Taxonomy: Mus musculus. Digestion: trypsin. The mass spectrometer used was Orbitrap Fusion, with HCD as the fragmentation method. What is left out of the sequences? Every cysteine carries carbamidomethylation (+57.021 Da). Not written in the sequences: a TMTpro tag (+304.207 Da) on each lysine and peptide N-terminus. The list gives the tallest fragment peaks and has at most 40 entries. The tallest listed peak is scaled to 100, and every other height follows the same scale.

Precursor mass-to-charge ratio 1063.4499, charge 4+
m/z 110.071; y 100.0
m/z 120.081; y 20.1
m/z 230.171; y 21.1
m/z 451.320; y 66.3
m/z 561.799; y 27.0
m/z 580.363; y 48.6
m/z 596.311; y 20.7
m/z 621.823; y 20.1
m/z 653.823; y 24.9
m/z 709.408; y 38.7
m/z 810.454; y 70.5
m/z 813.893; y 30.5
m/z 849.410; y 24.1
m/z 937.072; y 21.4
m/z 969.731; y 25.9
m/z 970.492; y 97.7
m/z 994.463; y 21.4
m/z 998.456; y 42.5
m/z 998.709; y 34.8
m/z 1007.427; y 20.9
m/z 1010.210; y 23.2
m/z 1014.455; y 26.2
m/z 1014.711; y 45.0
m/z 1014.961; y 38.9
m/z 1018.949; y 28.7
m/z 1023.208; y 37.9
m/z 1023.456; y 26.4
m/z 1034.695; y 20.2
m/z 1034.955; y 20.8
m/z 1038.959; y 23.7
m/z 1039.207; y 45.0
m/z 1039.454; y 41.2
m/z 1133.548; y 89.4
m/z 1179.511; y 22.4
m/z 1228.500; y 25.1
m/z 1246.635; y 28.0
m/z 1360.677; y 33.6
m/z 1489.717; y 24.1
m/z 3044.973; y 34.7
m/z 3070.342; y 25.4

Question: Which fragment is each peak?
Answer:
* 110.071 = imm(H)
* 120.081 = imm(F)
* 451.320 = y1
* 561.799 = b7++
* 580.363 = y2
* 596.311 = b8-H3PO4++
* 653.823 = b9-H3PO4++
* 709.408 = y3
* 810.454 = y4
* 813.893 = y10++
* 849.410 = y11++
* 970.492 = y5
* 1038.959 = p-H3PO4++++
* 1039.207 = p-H3PO4++++ M+1
* 1039.454 = p-H3PO4++++ M+2
* 1133.548 = y6
* 1228.500 = b18-H3PO4++
* 1246.635 = y7
* 1360.677 = y8
* 1489.717 = y9

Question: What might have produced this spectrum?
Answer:
1. M(ox)QSIARDS(ph)DEGS(ph)EEEFFDAHENLYCTEEK (90%)
2. M(ox)QS(ph)IARDSDEGS(ph)EEEFFDAHENLYCTEEK (5%)

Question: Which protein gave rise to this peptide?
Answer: Membrane-associated phosphatidylinositol transfer protein 2 (Pitpnm2, Q6ZPQ6), residues 327 to 355.

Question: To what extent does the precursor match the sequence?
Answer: Since the calculated m/z is 1063.4490, the error works out to +0.9 ppm.